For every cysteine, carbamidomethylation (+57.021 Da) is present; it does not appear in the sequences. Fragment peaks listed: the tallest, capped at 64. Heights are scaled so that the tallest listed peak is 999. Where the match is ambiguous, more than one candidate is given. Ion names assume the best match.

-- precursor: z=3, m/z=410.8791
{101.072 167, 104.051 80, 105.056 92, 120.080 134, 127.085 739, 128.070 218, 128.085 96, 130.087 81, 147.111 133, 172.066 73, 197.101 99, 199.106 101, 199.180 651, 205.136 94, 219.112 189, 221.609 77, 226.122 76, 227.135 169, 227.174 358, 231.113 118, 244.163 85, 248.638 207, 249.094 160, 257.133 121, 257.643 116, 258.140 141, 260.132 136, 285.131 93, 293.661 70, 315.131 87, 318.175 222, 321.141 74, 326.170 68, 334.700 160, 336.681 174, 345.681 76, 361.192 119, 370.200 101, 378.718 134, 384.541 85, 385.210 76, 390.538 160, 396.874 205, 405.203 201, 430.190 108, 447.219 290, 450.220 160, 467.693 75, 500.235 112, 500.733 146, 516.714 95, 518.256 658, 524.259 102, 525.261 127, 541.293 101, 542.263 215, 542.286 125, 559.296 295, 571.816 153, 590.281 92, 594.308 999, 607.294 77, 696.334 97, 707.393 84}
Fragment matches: y5 = 518.256 | y4 = 447.219 | y3 = 318.175 | b5 = 542.263 | prec-NH3+++ = 405.203 | imm(F) = 120.080 | y1 = 147.111 | y10++ = 542.286 | a2 = 257.133 | y5-H2O = 500.235 | y4-NH3 = 430.190 | b5-H2O = 524.259 | b6-NH3 = 696.334 | b2 = 285.131 | y1-NH3 = 130.087
Rank 1: FHGTVK(carb)AENGK (fairly high, 90%)
Mods: carbamylation on K6
Formula: C53H83N17O17
Precursor mass error: +0.2 ppm
Bond coverage: 7 of 10
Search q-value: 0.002
Source protein: Glyceraldehyde-3-phosphate dehydrogenase (GAPDH, P04406)
Location: 56-66
Order taken from the database: G3-V5, N9-G10

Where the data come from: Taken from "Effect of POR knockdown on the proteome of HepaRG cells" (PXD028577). The biological material was derived from Homo sapiens. Recorded for this sample: strain: HepaRG; material: differentiated HepaRG cells; genotype: vector control. Enzymatic digestion was performed using trypsin. Acquired on 6550 iFunnel Q-TOF LC/MS.